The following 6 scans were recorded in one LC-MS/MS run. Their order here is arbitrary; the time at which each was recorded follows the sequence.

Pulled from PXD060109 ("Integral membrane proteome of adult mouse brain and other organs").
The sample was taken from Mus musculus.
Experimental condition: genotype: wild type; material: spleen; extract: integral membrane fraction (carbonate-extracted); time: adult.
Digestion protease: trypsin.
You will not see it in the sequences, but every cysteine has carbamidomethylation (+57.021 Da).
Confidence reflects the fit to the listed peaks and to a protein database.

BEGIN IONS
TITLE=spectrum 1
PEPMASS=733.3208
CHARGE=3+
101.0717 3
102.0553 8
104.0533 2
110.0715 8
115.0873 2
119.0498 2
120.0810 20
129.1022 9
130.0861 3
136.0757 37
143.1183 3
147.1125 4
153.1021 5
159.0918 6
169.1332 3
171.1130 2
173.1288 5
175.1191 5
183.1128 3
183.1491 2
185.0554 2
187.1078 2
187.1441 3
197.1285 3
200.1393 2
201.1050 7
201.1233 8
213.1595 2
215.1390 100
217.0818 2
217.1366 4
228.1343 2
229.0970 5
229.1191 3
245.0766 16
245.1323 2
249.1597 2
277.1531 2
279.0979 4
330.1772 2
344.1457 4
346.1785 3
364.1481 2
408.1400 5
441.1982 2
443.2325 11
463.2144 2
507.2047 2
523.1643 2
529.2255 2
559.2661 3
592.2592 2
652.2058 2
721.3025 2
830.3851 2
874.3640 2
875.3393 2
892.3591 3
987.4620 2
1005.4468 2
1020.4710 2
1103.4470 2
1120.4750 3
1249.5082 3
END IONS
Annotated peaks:
ion	m/z
y2	215.1390
y3	346.1785
y4	443.2325
b2	201.1233
b4	463.2144
b5	592.2592
b6	721.3025
b8	892.3591
b9	1005.4468
b10	1120.4750
b11	1249.5082
y2-H2O	197.1285
b2-H2O	183.1128
b3-H2O	330.1772
b8-H2O	874.3640
b8-NH3	875.3393
b10-NH3	1103.4470
a2	173.1288
internal GL-CO	143.1183
internal GL	171.1130
internal DE-CO	217.0818
internal LD	229.1191
internal DE	245.0766
internal YD	279.0979
internal DEV	344.1457
internal TFD	364.1481
internal DEY	408.1400
internal DEVP	441.1982
internal YDEV	507.2047
internal DEYD	523.1643
imm(E)	102.0553
imm(M)	104.0533
imm(F)	120.0810
imm(Y)	136.0757
Potential peptides:
* VTFDEENGLDEYDEVPMPV (99%)
RT: 131.3 min

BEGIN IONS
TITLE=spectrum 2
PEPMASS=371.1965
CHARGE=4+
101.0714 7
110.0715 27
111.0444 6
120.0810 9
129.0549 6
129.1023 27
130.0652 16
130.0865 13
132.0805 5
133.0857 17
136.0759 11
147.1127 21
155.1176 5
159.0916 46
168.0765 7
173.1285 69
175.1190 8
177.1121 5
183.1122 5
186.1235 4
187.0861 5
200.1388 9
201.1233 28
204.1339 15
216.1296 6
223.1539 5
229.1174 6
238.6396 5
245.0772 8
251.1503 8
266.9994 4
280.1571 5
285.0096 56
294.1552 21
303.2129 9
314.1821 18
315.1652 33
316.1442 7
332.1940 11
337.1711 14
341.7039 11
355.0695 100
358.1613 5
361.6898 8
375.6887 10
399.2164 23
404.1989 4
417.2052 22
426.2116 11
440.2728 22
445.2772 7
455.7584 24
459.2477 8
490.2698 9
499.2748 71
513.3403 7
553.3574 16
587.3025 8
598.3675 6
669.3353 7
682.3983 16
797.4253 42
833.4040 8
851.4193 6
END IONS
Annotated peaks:
ion	m/z
y1	147.1127
y2	204.1339
y3	332.1940
y4	445.2772
b2	251.1503
b4	459.2477
b5	587.3025
b5++	294.1552
b6++	375.6887
b7	851.4193
b7++	426.2116
y1-H2O	129.1023
y1-NH3	130.0865
y2-H2O	186.1235
y3-H2O	314.1821
y3-NH3	315.1652
b7-H2O	833.4040
b7-H2O++	417.2052
a2	223.1539
imm(Q)	101.0714
imm(H)	110.0715
imm(Y)	136.0759
imm(W)	159.0916
Potential peptides:
* HLAHQYTWIQGK (99%)
Likely interfering peptide: LSLDELHRK [z=3] - b2 201.1233, y2 303.2129, y3 440.2728, y4 553.3574, y5 682.3983, y6 797.4253
RT: 56.9 min

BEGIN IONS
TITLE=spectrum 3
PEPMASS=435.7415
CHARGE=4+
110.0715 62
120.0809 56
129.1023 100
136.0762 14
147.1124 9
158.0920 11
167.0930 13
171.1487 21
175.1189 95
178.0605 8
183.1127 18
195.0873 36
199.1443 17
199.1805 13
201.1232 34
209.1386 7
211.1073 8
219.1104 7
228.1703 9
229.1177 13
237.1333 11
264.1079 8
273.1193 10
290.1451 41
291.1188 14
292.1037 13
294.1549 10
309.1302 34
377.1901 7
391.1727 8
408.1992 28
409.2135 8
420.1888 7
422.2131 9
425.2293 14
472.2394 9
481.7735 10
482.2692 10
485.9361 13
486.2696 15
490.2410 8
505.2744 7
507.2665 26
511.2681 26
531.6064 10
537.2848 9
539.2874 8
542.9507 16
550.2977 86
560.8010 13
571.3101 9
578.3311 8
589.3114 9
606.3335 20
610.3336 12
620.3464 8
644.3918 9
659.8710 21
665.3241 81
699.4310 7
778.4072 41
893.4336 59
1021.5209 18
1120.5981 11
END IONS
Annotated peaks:
ion	m/z
y1	175.1189
y2	290.1451
y3++	219.1104
y4	550.2977
y5	665.3241
y6	778.4072
y7	893.4336
y8	1021.5209
y8++	511.2681
y9	1120.5981
y9++	560.8010
y10++	610.3336
y11++	659.8710
y12+++	485.9361
b4	422.2131
b6	620.3464
b9++	481.7735
y1-NH3	158.0920
y2-NH3	273.1193
y3-NH3	420.1888
b2-NH3	211.1073
internal GH-CO	167.0930
internal VV-CO	171.1487
internal GH	195.0873
internal VV	199.1443
internal DL-CO	201.1232
internal HV-CO	209.1386
internal VK	228.1703
internal DL	229.1177
internal HV	237.1333
internal GHV	294.1549
internal NGH	309.1302
internal NGHV	408.1992
internal KDLD	472.2394
imm(H)	110.0715
imm(F)	120.0809
y12+++ 13C	486.2696
Potential peptides:
* LNGHVVVKDLDIFDR (99%)
RT: 101.9 min

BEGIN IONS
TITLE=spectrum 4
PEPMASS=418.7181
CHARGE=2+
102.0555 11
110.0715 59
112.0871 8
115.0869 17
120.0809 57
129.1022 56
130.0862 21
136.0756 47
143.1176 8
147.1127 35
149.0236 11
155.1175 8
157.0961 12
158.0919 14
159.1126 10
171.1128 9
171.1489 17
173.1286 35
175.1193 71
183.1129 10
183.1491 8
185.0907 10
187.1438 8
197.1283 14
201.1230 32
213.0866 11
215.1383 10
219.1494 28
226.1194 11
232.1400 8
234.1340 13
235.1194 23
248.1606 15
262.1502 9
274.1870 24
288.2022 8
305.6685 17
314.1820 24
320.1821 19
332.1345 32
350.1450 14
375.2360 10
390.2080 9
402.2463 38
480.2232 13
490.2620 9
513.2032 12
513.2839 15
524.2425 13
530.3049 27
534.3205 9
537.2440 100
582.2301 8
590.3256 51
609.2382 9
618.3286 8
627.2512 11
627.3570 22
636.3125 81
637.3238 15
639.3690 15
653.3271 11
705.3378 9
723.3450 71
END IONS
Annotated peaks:
ion	m/z
y1	175.1193
y4	480.2232
y5	537.2440
y6	636.3125
y7	723.3450
b2	201.1230
y1-NH3	158.0919
y7-H2O	705.3378
b2-H2O	183.1129
a2	173.1286
imm(R-NH3)	112.0871
Potential peptides:
* LSVGSSMR (99%)
Likely interfering peptide: HPDYNPQNIR [z=3] - b2 235.1194, y2 288.2022, b3 350.1450, y3 402.2463, y4 530.3049, b5 627.2512, y5 627.3570
RT: 45.6 min

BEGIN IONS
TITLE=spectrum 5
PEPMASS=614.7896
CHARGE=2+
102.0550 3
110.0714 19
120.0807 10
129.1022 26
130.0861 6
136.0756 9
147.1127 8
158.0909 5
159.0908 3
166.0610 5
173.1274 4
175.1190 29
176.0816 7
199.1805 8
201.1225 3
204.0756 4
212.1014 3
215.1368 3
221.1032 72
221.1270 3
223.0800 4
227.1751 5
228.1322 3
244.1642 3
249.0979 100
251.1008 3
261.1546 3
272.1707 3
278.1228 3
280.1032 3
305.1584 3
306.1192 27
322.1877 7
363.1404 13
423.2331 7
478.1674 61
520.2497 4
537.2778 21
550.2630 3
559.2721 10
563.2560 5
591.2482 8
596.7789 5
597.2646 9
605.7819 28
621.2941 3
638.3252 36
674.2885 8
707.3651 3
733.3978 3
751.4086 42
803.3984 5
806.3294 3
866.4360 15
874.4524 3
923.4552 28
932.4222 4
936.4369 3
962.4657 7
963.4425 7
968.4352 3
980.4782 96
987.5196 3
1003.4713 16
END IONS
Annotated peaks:
ion	m/z
y1	175.1190
y2	322.1877
y3	423.2331
y4	537.2778
y5	638.3252
y6	751.4086
y7	866.4360
y8	923.4552
y9	980.4782
y10++	559.2721
b2	249.0979
b3	306.1192
b4	363.1404
b5	478.1674
b6	591.2482
y1-NH3	158.0909
y2-NH3	305.1584
y4-NH3	520.2497
y5-NH3	621.2941
y6-H2O	733.3978
y9-H2O	962.4657
y9-NH3	963.4425
y10-H2O++	550.2630
b7-H2O	674.2885
a2	221.1032
a3	278.1228
a6	563.2560
p-H2O++	605.7819
internal LT	215.1368
imm(H)	110.0714
imm(F)	120.0807
Potential peptides:
* [-17.0265]-QHGGDLTNTFR (99%)
RT: 65.1 min

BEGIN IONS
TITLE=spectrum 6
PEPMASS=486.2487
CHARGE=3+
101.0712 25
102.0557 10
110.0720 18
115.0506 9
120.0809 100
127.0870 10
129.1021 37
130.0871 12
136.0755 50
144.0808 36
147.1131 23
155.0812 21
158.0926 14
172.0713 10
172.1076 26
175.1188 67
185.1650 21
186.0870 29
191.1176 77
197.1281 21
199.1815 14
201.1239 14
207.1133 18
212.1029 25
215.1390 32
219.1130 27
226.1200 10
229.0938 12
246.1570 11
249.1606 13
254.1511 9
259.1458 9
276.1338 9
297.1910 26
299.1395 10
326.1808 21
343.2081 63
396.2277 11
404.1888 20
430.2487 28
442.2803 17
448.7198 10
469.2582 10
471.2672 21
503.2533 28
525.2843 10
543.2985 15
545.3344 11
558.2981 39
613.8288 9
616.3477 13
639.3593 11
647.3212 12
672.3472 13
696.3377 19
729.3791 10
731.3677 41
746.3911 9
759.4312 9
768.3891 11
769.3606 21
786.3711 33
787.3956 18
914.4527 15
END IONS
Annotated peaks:
ion	m/z
y1	175.1188
y2	246.1570
y3	343.2081
y3++	172.1076
y4	430.2487
y6	558.2981
y7	672.3472
y9	786.3711
y10	914.4527
b2	219.1130
b3	276.1338
b6	543.2985
y1-NH3	158.0926
y3-NH3	326.1808
y4-NH3++	207.1133
y5-H2O	469.2582
y9-H2O	768.3891
y9-NH3	769.3606
y10-H2O++	448.7198
b6-H2O	525.2843
a2	191.1176
internal GG	115.0506
internal GP-CO	127.0870
internal GP	155.0812
internal GN	172.0713
internal QG	186.0870
internal GPG	212.1029
internal GGN	229.0938
imm(Q)	101.0712
imm(F)	120.0809
Potential peptides:
* AFGPGLQGGNAGSPAR (99%)
RT: 60.7 min